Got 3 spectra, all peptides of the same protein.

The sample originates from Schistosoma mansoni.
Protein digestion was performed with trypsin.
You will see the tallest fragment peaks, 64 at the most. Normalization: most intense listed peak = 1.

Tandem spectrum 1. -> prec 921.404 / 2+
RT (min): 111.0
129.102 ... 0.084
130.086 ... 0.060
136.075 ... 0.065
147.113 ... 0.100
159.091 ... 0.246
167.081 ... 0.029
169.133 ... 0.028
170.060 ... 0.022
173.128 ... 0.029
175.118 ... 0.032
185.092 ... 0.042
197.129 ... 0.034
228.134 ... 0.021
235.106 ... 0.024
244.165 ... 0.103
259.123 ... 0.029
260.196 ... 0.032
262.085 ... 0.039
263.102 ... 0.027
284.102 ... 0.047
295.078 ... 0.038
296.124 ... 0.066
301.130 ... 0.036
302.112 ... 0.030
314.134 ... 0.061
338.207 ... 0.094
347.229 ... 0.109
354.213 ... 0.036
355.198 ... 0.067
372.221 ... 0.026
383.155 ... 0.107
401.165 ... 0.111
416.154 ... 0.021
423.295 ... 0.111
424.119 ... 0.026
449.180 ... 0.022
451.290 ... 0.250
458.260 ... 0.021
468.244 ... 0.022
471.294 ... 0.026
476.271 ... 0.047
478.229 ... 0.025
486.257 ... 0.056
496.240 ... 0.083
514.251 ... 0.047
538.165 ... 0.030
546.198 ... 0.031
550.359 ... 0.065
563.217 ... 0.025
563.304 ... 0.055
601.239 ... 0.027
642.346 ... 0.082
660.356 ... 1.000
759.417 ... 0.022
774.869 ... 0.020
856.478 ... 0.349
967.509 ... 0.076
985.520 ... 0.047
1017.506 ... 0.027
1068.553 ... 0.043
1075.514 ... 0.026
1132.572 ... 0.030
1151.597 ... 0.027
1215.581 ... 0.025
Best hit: FDWNM[+15.9949]M[+15.9949]EPVPSESIK
Confidence: near certain
Close rivals: none
Ion assignments:
y1-H2O: 129.10
y1-NH3: 130.09
y1: 147.11
imm. W: 159.09
int(PS-H2O): 167.08
int(PV-CO): 169.13
int(PS): 185.09
int(PV): 197.13
a2: 235.11
y2: 260.20
int(NM[+15.9949]): 262.09
b2: 263.10
int(M[+15.9949]M[+15.9949]): 295.08
int(PSE-H2O): 296.12
int(WN): 301.13
int(DW): 302.11
int(PSE): 314.13
y3: 347.23
int(PSES): 401.17
int(DWN): 416.15
int(M[+15.9949]M[+15.9949]E): 424.12
b3: 449.18
y4-H2O: 458.26
y4: 476.27
int(PSESI): 514.25
int(NM[+15.9949]M[+15.9949]E): 538.17
b4-NH3: 546.20
b4: 563.22
y5: 563.30
y6-H2O: 642.35
y6: 660.36
y7: 759.42
y8: 856.48
y9-H2O: 967.51
y9: 985.52
y10-CH4SO: 1068.55

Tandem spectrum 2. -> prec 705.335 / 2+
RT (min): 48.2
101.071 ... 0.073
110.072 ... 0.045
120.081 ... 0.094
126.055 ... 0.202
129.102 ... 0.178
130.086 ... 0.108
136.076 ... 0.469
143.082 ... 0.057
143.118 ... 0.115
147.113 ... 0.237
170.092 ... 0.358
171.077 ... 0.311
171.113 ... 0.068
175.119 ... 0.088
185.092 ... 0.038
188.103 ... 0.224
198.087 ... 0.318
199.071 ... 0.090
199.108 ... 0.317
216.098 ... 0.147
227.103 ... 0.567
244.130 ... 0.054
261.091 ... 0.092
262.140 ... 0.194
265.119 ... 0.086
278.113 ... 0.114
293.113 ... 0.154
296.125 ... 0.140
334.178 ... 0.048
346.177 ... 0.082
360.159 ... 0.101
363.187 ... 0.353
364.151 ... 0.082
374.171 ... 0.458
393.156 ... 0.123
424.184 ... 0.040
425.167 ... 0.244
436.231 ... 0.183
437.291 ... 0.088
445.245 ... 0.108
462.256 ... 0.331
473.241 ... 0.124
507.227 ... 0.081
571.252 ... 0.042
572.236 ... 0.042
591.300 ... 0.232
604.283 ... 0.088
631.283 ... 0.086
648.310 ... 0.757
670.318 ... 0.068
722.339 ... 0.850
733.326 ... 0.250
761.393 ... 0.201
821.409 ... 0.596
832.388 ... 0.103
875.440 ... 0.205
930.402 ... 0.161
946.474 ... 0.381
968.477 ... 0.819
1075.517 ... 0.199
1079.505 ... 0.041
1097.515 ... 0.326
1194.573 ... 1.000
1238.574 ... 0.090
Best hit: QSPEFVMEVTDK
Confidence: near certain
Close rivals: none
Ion assignments:
a1: 101.07
imm. F: 120.08
y1-H2O: 129.10
y1-NH3: 130.09
y1: 147.11
int(SP): 185.09
a2: 188.10
b2-H2O: 198.09
b2-NH3: 199.07
int(PE-CO): 199.11
b2: 216.10
int(PE): 227.10
y2-H2O: 244.13
int(ME): 261.09
y2: 262.14
b3-NH3: 296.13
int(VME): 360.16
y3: 363.19
int(PEF): 374.17
b4-H2O: 424.18
b4-NH3: 425.17
y4: 462.26
int(PEFV): 473.24
int(EFVM): 507.23
b5-H2O: 571.25
b5-NH3: 572.24
y5: 591.30
int(PEFVM): 604.28
b6-H2O: 670.32
y6: 722.34
int(PEFVME): 733.33
y7: 821.41
b8-H2O: 930.40
y8: 968.48
y9-H2O: 1079.51
y9: 1097.52
y10: 1194.57

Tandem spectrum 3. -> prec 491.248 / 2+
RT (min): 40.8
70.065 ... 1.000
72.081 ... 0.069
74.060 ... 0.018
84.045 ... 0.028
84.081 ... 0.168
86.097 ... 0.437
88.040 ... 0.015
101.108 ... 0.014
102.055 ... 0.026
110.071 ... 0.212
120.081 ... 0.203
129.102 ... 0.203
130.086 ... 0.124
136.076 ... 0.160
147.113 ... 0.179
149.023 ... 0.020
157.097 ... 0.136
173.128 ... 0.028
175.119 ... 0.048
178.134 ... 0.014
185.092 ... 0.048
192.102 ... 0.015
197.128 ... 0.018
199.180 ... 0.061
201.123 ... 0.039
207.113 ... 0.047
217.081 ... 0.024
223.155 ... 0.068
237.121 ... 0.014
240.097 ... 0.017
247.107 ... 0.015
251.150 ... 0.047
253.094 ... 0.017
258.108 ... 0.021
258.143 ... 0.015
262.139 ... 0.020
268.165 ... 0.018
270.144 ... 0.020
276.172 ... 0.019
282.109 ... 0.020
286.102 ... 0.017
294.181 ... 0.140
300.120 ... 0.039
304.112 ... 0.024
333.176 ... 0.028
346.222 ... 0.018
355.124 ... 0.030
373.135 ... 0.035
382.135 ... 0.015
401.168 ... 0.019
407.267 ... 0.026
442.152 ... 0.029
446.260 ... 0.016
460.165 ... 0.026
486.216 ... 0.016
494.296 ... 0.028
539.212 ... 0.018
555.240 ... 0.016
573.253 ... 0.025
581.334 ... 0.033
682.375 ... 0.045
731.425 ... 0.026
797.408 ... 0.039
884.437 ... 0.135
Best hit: PSDTSSLFK
Confidence: near certain
Close rivals: none
Ion assignments:
imm. P: 70.07
imm. T: 74.06
imm. K-NH3: 84.08
imm. L/I: 86.10
imm. D: 88.04
imm. K: 101.11
imm. F: 120.08
y1-H2O: 129.10
y1-NH3: 130.09
y1: 147.11
a2: 157.10
int(SL-CO): 173.13
b2: 185.09
int(SL): 201.12
int(DT): 217.08
y2-H2O: 276.17
b3-H2O: 282.11
int(SDT-H2O): 286.10
y2: 294.18
b3: 300.12
int(SDT): 304.11
y6-NH3++: 333.18
b4: 401.17
y3: 407.27
y4: 494.30
y5: 581.33
y6: 682.38
y7: 797.41
y8: 884.44

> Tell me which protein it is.
UTP--glucose-1-phosphate uridylyltransferase (A0A3Q0KM39).

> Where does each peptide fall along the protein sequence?
PSDTSSLFK (2-10), FDWNMMEPVPSESIK (64-78), QSPEFVMEVTDK (280-291).

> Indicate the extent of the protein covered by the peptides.
Covered: 36 of 514 residues = 7%.